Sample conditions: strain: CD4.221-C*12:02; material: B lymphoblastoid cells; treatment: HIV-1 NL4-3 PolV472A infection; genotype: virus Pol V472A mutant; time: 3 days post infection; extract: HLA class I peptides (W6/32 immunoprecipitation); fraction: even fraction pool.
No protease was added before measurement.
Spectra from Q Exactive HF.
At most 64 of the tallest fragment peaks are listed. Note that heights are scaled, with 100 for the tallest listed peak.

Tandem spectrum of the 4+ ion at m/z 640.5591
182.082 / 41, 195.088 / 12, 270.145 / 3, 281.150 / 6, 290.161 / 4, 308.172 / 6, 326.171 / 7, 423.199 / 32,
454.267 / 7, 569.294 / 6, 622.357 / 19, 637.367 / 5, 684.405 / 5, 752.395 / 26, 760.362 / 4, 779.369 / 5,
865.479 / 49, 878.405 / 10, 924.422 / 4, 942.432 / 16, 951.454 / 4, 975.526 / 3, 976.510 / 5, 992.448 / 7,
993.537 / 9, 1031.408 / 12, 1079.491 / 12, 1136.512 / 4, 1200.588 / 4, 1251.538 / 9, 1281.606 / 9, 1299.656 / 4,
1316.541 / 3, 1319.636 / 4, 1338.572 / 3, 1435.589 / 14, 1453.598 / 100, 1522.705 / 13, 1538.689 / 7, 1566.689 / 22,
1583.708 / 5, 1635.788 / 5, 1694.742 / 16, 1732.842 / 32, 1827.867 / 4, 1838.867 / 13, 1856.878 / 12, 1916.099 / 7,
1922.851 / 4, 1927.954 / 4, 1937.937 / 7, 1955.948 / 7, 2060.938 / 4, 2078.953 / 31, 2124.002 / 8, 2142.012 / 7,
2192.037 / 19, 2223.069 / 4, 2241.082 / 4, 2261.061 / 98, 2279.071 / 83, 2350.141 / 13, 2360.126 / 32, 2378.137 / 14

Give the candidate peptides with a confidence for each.
HGIDPTGTYHGDSDLQLDRISVY
Confidence: 0.99
Alternative assignments: none found

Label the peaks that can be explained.
182.082 (y1); 281.150 (y2); 637.367 (y5); 752.395 (y6); 865.479 (y7); 993.537 (y8); 195.088 (b2); 308.172 (b3); 423.199 (b4); 779.369 (b8); 942.432 (b9); 1079.491 (b10); 1136.512 (b11); 1251.538 (b12); 1338.572 (b13); 1453.598 (b14); 1566.689 (b15); 1694.742 (b16); 1922.851 (b18); 2078.953 (b19); 2192.037 (b20); 2279.071 (b21); 760.362 (b21^3+); 2378.137 (b22); 975.526 (y8-H2O); 976.510 (y8-NH3); 290.161 (b3-H2O); 924.422 (b9-H2O); 1435.589 (b14-H2O); 2060.938 (b19-H2O); 2261.061 (b21-H2O); 2360.126 (b22-H2O); 1538.689 (a15); 2350.141 (a22); 326.171 (internal-IDP)